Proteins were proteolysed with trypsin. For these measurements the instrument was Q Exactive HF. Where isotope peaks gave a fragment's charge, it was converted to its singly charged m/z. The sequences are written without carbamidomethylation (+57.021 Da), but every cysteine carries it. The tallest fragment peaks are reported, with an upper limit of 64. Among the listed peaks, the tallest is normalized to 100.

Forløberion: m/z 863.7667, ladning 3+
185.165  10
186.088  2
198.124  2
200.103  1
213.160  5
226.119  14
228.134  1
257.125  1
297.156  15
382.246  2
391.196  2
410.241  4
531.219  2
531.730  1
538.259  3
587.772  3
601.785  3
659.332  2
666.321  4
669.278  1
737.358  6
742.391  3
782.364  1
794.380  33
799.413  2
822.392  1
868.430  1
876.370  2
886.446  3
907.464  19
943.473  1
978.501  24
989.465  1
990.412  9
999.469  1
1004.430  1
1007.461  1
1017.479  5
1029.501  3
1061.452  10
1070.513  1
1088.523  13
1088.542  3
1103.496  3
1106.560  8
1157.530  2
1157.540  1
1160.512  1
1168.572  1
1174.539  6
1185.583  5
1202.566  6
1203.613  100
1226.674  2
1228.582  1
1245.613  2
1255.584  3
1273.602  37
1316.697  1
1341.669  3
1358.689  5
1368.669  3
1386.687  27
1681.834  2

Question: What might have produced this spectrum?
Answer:
- VIGSFTHGSMANALPQAIGAQFTDR	firm, 99%

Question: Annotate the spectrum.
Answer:
mz,ion
185.165,a2
186.088,AN internal
198.124,PQ-CO internal
200.103,QA internal
213.160,b2
226.119,PQ internal
257.125,ANA internal
297.156,PQA internal
391.196,y3
410.241,ALPQ internal
538.259,y4
601.785,b12^2
666.321,y5
737.358,y6
742.391,b7
794.380,y7
799.413,b8
868.430,b9-H2O
886.446,b9
907.464,y8
978.501,y9
999.469,b10-H2O
1017.479,b10
1070.513,b11-H2O
1088.523,b11
1088.542,y10-H2O
1106.560,y10
1202.566,b12
1203.613,y11
1245.613,y24^2
1255.584,b13-H2O
1273.602,b13
1316.697,y12
1358.689,a14
1368.669,b14-H2O
1386.687,b14

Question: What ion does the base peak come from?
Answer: m/z 1203.613 is identified as y11, representing the last 11 residues (PQAIGAQFTDR), charge 1+.